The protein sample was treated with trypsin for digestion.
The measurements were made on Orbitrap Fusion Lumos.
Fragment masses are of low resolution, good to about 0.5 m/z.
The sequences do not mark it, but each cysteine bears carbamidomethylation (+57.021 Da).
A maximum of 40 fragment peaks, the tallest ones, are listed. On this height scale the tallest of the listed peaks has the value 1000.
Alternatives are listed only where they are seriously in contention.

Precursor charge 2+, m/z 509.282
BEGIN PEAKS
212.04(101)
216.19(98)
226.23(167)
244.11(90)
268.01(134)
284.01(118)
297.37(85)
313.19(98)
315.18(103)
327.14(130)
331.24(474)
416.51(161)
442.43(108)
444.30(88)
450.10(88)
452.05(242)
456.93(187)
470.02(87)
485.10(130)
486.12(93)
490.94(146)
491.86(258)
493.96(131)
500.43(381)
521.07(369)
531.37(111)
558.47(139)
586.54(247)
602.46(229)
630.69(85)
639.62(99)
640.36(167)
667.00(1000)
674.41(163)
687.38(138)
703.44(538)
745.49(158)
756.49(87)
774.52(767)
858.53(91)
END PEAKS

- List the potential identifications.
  {"DKATASIPSK": "almost certain, 99%"}

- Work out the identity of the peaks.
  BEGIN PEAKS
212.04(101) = unknown
216.19(98) = a2 or y2-H2O
226.23(167) = b2-H2O
244.11(90) = b2
268.01(134) = unknown
284.01(118) = unknown
297.37(85) = unknown
313.19(98) = y3-H2O
315.18(103) = b3
327.14(130) = unknown
331.24(474) = y3
416.51(161) = unknown
442.43(108) = unknown
444.30(88) = y4
450.10(88) = unknown
452.05(242) = y9++
456.93(187) = unknown
470.02(87) = unknown
485.10(130) = unknown
486.12(93) = unknown
490.94(146) = unknown
491.86(258) = unknown
493.96(131) = unknown
500.43(381) = precursor-H2O++
521.07(369) = unknown
531.37(111) = y5
558.47(139) = unknown
586.54(247) = unknown
602.46(229) = y6
630.69(85) = unknown
639.62(99) = unknown
640.36(167) = unknown
667.00(1000) = unknown
674.41(163) = unknown
687.38(138) = b7
703.44(538) = y7
745.49(158) = unknown
756.49(87) = y8-H2O or a8
774.52(767) = y8
858.53(91) = unknown
END PEAKS

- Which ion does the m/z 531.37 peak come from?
  Assignment for m/z 531.37: y5, i.e. the last 5 residues (SIPSK), charge 1+.

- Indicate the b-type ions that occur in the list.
  b2, b3 and b7.